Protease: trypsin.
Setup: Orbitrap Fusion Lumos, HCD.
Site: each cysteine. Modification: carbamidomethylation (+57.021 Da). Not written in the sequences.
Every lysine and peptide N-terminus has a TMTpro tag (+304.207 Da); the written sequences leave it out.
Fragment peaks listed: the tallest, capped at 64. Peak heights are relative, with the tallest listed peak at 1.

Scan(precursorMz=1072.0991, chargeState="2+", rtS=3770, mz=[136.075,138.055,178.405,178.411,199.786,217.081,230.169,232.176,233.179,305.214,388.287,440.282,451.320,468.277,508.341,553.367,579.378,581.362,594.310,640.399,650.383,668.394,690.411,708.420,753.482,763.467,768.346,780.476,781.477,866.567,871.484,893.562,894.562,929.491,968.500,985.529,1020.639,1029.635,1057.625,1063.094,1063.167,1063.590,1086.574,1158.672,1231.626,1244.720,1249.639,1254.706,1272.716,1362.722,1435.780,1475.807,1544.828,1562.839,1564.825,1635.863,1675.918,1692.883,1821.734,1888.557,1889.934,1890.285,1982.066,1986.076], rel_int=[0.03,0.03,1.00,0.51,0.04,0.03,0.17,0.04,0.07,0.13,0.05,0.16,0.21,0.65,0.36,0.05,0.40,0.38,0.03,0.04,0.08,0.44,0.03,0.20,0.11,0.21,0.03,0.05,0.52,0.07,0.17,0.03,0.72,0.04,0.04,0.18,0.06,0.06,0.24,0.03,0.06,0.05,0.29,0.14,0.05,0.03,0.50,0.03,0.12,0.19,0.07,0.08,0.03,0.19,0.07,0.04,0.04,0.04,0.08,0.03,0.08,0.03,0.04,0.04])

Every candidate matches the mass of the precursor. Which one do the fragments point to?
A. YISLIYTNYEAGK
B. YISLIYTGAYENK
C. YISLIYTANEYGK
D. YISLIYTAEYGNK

Answer: A, YISLIYTNYEAGK. Number of matched b and y ions: 24 for A, 16 for B, 18 for C and 16 for D.

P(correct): 99%
Labelled peaks: 136.075: imm(Y), 305.214: tag ion, 440.282: a1, 451.320: y1, 468.277: b1, 508.341: y2, 553.367: a2, 579.378: y3, 581.362: b2, 640.399: a3, 650.383: b3-H2O, 668.394: b3, 690.411: y4-H2O, 708.420: y4, 753.482: a4, 763.467: b4-H2O, 781.477: b4, 866.567: a5, 871.484: y5, 894.562: b5, 968.500: y6-NH3, 985.529: y6, 1029.635: a6, 1057.625: b6, 1063.094: precursor-H2O^2, 1063.590: precursor-NH3^2, 1086.574: y7, 1158.672: b7, 1231.626: y8-H2O, 1244.720: a8, 1249.639: y8, 1254.706: b8-H2O, 1272.716: b8, 1362.722: y9, 1435.780: b9, 1475.807: y10, 1544.828: y11-H2O, 1562.839: y11, 1564.825: b10, 1635.863: b11, 1675.918: y12, 1692.883: b12